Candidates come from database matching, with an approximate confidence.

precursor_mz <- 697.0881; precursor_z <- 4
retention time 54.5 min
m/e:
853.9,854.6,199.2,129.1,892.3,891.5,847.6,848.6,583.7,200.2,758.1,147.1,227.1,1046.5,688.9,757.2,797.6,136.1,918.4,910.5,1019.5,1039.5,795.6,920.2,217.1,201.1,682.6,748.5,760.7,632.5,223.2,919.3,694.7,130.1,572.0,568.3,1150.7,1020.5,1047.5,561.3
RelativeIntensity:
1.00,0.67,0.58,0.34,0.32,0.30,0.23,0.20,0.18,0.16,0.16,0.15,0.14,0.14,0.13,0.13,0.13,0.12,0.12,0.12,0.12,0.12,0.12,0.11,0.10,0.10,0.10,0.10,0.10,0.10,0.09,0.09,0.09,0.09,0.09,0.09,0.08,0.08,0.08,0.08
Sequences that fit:
#1 IISSRDDQGTAKPFTEEDFQEMIK (very likely, 90%)
Modifications: none | Error: -1.6 ppm | Intensity explained: 41% | Order not shown by the fragments: S3-K12, P13-E16, D18-I23
Fragment assignments: 129.1 = y1-18, 147.1 = y1, 199.2 = a2, 227.1 = b2, 748.5 = y12-18^2, 757.2 = y12^2, 853.9 = y22^3, 891.5 = y23^3, 910.5 = y7, 1039.5 = y8

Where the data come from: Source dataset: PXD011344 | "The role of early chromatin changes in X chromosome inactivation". Sample organism: Mus musculus. Conditions of this sample: strain: TX1072 female embryonic stem cell line or derived clone; material: embryonic stem cell nuclear extract; extract: anti-FLAG immunoprecipitation, on-bead digest. The digesting enzyme was trypsin. Spectra were recorded on Orbitrap Fusion using HCD fragmentation. MS2 resolution: low (0.5 m/z tolerance).